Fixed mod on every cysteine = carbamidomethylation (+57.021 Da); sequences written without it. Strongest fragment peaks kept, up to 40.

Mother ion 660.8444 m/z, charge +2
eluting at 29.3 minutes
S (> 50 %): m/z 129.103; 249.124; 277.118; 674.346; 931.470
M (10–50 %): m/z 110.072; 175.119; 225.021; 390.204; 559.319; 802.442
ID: EFIEKDAALER 0.99
PTMs: none | Elemental formula: C58H93N15O20 | Monoisotopic mass: 1319.6721 Da | Matched intensity: 67% | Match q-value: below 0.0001
Marked peaks:
175.119: y1
249.124: a2
277.118: b2
390.204: b3
559.319: y5
674.346: y6
802.442: y7

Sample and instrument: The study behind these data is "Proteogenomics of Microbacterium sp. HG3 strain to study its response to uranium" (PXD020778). Taxon: Microbacterium sp. Conditions of this sample: strain: HG3. Protease: trypsin. The experiment used Q Exactive HF as its mass spectrometer.